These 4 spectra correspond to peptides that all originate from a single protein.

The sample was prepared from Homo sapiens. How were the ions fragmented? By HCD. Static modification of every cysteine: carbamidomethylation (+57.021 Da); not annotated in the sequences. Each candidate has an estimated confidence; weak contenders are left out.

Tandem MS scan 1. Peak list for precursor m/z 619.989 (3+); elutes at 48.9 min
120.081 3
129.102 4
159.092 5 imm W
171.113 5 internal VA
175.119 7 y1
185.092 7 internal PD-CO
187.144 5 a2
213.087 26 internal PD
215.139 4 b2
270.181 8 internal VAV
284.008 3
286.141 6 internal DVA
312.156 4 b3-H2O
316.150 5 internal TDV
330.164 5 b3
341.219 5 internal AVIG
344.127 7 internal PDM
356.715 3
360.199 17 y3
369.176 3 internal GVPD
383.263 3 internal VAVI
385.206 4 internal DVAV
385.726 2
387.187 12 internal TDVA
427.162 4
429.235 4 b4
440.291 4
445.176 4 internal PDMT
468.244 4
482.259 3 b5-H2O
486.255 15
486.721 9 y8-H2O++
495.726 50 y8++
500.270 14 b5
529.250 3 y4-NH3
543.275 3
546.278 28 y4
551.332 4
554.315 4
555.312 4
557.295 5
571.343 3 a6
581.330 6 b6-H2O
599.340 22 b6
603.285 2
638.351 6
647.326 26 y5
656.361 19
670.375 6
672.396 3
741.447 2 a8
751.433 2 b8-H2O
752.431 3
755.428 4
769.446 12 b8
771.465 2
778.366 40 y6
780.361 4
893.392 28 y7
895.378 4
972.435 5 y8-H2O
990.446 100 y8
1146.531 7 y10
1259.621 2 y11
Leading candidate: ITDVAVIGVPDMTWGQR [99%]

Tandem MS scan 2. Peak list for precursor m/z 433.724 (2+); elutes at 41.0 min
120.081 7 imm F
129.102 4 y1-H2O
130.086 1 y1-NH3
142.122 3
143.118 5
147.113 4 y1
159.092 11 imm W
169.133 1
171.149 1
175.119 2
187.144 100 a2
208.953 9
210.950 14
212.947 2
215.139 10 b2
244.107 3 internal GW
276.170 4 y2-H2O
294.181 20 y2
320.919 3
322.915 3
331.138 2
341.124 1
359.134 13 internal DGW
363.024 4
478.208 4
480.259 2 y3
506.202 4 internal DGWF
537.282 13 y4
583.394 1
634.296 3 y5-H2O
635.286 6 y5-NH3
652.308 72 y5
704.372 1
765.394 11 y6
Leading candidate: TLDGWFK [99%]

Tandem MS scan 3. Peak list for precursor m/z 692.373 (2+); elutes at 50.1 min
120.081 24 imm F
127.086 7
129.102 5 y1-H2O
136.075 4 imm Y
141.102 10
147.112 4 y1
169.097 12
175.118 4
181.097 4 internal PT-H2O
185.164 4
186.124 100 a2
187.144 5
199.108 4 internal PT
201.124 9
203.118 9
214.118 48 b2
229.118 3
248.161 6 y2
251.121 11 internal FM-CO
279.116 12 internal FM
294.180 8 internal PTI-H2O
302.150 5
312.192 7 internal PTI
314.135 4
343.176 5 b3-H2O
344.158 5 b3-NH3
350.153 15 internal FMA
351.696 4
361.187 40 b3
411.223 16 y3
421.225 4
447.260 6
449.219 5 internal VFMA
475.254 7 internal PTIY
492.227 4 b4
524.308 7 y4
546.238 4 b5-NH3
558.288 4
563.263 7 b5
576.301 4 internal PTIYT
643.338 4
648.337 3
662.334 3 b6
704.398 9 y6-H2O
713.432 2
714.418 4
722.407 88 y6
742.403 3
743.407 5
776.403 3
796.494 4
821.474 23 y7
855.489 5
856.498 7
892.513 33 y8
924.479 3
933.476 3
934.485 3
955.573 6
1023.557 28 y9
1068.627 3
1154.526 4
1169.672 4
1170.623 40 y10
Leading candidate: NVFMAVPTIYTK [99%]

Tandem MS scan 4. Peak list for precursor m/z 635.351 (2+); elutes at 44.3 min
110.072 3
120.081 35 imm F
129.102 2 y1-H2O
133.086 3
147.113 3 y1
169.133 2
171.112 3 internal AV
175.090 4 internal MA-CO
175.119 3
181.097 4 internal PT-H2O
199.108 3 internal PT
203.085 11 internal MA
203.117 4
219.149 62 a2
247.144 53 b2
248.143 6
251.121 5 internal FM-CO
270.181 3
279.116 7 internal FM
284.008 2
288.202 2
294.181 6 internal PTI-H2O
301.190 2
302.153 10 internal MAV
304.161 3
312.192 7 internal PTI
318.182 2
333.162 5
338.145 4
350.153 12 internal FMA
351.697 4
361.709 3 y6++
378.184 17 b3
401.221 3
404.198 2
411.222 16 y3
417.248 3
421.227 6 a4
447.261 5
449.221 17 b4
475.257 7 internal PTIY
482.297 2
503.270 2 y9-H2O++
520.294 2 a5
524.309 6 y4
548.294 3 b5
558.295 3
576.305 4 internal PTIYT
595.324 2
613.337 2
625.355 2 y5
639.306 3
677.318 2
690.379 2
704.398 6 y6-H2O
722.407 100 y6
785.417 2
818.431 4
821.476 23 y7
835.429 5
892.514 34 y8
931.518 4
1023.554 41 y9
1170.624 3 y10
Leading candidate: VFMAVPTIYTK [99%]

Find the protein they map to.
Malonate--CoA ligase ACSF3, mitochondrial (ACSF3, Q4G176).

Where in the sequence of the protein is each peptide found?
NVFMAVPTIYTK (288-299), VFMAVPTIYTK (289-299), TLDGWFK (448-454), ITDVAVIGVPDMTWGQR (499-515).

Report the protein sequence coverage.
covered=36; length=576 residues; coverage=6%